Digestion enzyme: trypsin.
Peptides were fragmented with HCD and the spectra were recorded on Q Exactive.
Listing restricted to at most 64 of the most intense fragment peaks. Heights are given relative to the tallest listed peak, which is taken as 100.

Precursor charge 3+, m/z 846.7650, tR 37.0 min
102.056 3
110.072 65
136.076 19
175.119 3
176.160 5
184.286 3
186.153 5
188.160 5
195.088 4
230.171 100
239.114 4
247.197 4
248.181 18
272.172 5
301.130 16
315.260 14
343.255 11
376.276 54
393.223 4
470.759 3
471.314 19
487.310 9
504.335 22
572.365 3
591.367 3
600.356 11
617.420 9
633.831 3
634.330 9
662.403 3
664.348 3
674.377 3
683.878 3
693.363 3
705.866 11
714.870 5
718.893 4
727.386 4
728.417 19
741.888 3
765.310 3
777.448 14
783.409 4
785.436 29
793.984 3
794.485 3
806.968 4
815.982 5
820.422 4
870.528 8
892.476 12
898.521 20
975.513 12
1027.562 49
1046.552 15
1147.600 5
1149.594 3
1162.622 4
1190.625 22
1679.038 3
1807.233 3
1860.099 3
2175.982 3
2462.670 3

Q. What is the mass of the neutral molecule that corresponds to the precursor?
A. (m/z − 1.00728) × 3 = 2537.273 Da.

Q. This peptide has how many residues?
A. A total of 17 residues.

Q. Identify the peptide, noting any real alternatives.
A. {"(+229.16)-IQEQGIEYHTAM(+15.99)DC(+57.02)LQK(+229.16)": "99%"}

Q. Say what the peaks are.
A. 102.056 is imm E, 110.072 is imm H, 136.076 is imm Y, 230.171 is tag ion, 239.114 is internal HT, 301.130 is internal YH, 315.260 is a1, 343.255 is b1, 376.276 is y1, 471.314 is b2, 487.310 is y2-NH3, 504.335 is y2, 572.365 is a3, 600.356 is b3, 617.420 is y3, 664.348 is b9^2, 705.866 is b10-H2O^2, 714.870 is b10^2, 728.417 is b4, 777.448 is y4, 785.436 is b5, 870.528 is a6, 892.476 is y5, 898.521 is b6, 975.513 is y6-CH4SO, 1027.562 is b7, 1046.552 is y7-CH4SO, 1147.600 is y8-CH4SO, 1190.625 is b8

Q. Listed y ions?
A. y1, y2, y3, y4 and y5.

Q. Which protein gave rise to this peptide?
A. A-kinase anchor protein 9 (Akap9, Q70FJ1), residues 2961 to 2977.

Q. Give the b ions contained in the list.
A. b1, b2, b3, b4, b5, b6, b7, b8, b9 and b10.

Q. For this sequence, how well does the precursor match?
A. Theory gives m/z 846.7626; the error is then +2.8 ppm.